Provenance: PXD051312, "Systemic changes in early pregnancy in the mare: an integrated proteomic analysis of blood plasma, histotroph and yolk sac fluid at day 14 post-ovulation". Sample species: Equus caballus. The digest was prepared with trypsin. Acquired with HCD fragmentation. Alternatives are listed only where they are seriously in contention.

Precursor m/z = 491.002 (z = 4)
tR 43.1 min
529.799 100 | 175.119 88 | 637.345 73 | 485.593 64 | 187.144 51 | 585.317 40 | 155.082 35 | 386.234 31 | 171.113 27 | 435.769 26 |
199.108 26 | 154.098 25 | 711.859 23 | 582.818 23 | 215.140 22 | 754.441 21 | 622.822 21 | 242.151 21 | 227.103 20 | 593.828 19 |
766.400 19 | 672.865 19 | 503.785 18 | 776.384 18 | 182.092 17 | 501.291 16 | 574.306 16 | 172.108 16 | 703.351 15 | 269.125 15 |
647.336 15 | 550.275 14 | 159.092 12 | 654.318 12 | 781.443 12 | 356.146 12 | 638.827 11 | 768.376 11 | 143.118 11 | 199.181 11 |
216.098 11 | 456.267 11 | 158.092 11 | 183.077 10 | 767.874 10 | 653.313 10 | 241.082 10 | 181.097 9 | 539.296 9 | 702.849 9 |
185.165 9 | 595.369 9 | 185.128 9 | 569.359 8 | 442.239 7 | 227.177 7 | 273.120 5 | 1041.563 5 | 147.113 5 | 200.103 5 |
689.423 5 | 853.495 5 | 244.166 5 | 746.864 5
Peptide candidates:
1) LGAAPEEESAYVAGERRR (99%)
Monoisotopic mass: 1959.9763 Da
Explained intensity: 30%
Cleavages seen: 11 of 17
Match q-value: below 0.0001
Protein match: NSFL1 cofactor p47 (NSFL1C, F7E2S8)
Measured neutral mass: 1959.979 Da
Residues the ladder does not order: L1-G2, Y11-E15
Peak labels: {"a_2": 143.118, "y_1-NH3": 158.092, "b_2": 171.113, "y_1": 175.119, "int. GAA": 200.103, "b_3": 242.151, "y_3²⁺": 244.166, "int. PEE": 356.146, "y_8²⁺": 503.785, "y_9²⁺": 539.296, "y_14³⁺": 550.275, "y_10-NH3²⁺": 574.306, "y_10²⁺": 582.818, "y_11-NH3²⁺": 638.827, "y_11²⁺": 647.336, "y_12-H2O²⁺": 702.849, "y_12-NH3²⁺": 703.351, "y_12²⁺": 711.859, "y_13-NH3²⁺": 767.874, "y_13-NH3²⁺ isotope": 768.376, "y_13²⁺": 776.384}